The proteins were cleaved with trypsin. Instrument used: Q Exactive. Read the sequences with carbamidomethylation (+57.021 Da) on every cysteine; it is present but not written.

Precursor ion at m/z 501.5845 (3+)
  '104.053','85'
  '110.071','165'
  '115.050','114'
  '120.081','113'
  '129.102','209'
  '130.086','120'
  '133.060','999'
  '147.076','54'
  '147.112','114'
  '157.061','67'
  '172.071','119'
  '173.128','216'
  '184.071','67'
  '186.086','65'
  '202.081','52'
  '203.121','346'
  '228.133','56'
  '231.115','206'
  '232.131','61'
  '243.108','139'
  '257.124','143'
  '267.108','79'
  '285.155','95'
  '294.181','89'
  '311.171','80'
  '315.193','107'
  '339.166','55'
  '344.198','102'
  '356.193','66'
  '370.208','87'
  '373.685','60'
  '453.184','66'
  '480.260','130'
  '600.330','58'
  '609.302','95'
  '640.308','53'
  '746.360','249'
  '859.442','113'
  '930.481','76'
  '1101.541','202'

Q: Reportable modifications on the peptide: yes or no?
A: None to report.

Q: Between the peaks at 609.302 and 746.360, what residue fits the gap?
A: Taking the difference yields 137.058, in agreement with histidine (H), residue mass 137.059.

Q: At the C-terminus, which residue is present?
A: Lysine (K)

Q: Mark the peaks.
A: imm H 110.071; b(2)+ 115.050; imm F 120.081; y(1)-H2O+ 129.102; y(1)-NH3+ 130.086; y(1)+ 147.112; b(3)-H2O+ 184.071; b(3)+ 202.081; int(GNA) 243.108; int(LGN) 285.155; y(2)+ 294.181; int(LGNA) 356.193; y(5)++ 373.685; int(HEW) 453.184; y(3)+ 480.260; y(4)+ 609.302; y(5)+ 746.360; y(6)+ 859.442; y(7)+ 930.481; y(9)+ 1101.541

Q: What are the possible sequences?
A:
1. GGSSLGNAIHEWFK	high

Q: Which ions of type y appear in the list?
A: y1, y2, y3, y4, y5, y6, y7 and y9.

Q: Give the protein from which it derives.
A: Phosphoribosyltransferase domain-containing protein (HMPREF9195_02090, A0AA87TE91, Treponema medium), residues 38 to 51.

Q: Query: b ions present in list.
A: b2 and b3.